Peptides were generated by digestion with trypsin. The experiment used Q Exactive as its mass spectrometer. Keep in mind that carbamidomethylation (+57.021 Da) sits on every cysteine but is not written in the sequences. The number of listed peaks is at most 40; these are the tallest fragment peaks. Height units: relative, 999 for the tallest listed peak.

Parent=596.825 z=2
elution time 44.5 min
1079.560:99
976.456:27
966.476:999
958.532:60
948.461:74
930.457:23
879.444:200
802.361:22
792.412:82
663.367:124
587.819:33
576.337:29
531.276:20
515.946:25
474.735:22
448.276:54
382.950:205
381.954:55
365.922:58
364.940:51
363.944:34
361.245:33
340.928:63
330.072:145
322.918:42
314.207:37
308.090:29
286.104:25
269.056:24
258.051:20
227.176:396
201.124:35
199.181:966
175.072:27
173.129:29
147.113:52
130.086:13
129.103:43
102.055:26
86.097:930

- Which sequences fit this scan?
  LLSSESQSTLK [99%]

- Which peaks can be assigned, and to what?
  966.476: y9
199.181: a2
86.097: Imm-L/I
227.176: b2
879.444: y8
663.367: y6
1079.560: y10
792.412: y7
948.461: y9-18
448.276: y4
147.113: y1
129.103: y1-18
314.207: b3
201.124: internal LS
587.819: p-18^2+
361.245: y3
576.337: y5
173.129: internal LS-28
175.072: internal SS
102.055: Imm-E
474.735: y9-18^2+
531.276: y10-18^2+
130.086: y1-17

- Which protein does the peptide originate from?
  Putative serine proteinase inhibitor (A0A4D5RKV1, Ixodes scapularis), residues 164 to 174; the same sequence is also encoded elsewhere (other genes: 1).

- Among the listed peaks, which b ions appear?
  b2 and b3.

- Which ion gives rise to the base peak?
  Ion: y9. m/z: 966.476. Corresponds to the last 9 residues (SSESQSTLK), charge 1+.